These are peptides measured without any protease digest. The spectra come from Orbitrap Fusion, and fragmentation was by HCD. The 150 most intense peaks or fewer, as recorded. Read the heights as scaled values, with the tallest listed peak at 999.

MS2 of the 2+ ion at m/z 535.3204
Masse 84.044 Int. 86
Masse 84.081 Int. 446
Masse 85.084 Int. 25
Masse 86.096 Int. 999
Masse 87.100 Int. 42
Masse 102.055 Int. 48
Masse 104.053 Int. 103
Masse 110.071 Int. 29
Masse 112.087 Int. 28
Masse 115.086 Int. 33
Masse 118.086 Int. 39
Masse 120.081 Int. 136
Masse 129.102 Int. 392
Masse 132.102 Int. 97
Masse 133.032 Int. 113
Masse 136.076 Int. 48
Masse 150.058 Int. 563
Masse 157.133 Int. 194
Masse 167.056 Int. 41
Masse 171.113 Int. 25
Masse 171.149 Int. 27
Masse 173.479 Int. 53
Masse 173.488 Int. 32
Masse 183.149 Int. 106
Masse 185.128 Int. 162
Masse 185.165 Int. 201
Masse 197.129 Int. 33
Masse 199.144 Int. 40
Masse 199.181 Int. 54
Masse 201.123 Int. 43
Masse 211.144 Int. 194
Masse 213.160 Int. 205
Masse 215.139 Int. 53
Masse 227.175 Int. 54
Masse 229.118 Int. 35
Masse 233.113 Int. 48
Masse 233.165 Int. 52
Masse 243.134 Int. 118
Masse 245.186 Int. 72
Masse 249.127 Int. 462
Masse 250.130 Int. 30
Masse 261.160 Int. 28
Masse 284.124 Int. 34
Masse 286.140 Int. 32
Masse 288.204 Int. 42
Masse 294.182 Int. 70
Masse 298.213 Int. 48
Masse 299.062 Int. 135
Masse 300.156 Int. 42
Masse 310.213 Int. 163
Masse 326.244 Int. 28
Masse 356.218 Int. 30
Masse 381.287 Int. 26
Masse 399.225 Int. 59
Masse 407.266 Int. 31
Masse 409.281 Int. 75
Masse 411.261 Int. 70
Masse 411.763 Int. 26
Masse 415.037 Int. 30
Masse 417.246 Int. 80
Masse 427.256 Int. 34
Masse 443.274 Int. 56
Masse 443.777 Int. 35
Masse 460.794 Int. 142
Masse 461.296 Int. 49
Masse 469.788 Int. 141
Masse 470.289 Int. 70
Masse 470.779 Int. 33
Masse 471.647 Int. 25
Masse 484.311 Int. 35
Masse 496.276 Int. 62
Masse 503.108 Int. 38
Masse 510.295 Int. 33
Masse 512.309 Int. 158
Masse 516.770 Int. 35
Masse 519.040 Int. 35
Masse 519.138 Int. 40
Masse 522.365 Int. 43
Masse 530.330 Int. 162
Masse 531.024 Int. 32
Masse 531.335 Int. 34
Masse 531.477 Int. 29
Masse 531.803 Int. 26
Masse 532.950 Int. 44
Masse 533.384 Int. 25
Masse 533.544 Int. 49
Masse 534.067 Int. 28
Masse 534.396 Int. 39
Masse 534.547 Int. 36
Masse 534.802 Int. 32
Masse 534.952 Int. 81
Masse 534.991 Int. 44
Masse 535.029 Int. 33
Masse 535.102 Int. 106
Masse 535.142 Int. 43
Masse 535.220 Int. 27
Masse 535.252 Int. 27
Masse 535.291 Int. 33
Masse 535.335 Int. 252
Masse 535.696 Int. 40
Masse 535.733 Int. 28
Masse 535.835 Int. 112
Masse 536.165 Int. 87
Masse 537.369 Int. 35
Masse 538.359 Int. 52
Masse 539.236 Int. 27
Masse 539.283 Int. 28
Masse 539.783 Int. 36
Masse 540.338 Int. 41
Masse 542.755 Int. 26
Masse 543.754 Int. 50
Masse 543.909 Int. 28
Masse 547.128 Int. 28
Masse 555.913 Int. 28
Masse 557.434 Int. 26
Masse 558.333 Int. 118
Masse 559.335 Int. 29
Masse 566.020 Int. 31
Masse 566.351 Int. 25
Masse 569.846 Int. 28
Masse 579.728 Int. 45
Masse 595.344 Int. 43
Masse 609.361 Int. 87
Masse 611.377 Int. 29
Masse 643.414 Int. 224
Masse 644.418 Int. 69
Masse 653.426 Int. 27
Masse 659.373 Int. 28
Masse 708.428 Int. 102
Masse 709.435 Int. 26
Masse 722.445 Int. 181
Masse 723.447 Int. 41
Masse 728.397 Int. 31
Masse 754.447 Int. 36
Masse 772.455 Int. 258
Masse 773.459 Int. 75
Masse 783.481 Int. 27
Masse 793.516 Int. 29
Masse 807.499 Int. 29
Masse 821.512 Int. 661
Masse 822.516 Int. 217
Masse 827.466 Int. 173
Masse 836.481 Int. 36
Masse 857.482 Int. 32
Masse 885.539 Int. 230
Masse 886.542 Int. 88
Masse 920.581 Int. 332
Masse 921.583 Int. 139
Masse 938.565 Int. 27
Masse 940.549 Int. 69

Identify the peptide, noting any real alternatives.
VLLGEPLVVM
Estimated probability: 0.99

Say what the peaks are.
E-H2O immonium (84.044), L/I immonium (86.096), L/I immonium 13C (87.100), E immonium (102.055), M immonium (104.053), y1 (150.058), a2 (185.165), b2 (213.160), y2 (249.127), y2 13C (250.130), int. GEP (284.124), int. LGE (300.156), int. PLV (310.213), b3 (326.244), int. PLVV (409.281), a5 (484.311), b5 (512.309), y5 (558.333), y5 13C (559.335), b6 (609.361), b7 (722.445), b7 13C (723.447), a8 (793.516), b8 (821.512), b8 13C (822.516), y8 (857.482), b9 (920.581), b9 13C (921.583)
Further peaks fit a co-eluting peptide: ALLELLERL (2+), giving y1 (132.102), b2 (185.128), y2 (288.204), b3 (298.213), y3 (417.246), b4 (427.256), y4 (530.330), b5 (540.338), y5 (643.414), b6 (653.426), y6 (772.455), y7 (885.539), b8 (938.565)